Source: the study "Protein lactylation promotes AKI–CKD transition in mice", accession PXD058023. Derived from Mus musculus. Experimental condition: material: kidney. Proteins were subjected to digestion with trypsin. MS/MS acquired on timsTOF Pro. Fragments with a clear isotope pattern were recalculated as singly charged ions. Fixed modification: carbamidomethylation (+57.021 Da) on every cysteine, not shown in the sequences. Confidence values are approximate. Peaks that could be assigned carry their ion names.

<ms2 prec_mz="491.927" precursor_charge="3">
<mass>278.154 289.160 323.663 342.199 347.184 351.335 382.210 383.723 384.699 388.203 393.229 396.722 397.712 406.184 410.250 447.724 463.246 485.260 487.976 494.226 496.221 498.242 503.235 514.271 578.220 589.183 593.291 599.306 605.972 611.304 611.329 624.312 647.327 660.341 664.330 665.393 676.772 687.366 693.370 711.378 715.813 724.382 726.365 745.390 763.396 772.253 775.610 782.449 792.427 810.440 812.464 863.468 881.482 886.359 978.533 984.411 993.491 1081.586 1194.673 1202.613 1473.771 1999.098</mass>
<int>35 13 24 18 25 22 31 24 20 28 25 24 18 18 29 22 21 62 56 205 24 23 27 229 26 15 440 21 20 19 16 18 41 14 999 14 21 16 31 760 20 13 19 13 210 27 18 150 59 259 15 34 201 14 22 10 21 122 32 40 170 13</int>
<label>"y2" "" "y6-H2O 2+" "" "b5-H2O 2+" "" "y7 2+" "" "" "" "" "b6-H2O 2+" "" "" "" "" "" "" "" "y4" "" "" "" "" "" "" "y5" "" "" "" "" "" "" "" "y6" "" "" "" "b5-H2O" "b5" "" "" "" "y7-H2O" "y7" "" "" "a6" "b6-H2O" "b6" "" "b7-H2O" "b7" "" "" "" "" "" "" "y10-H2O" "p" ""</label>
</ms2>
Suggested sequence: RPQDK(+86.04)VAVSEMK
Estimated confidence: low, 40%
Precursor neutral mass: 1472.759 Da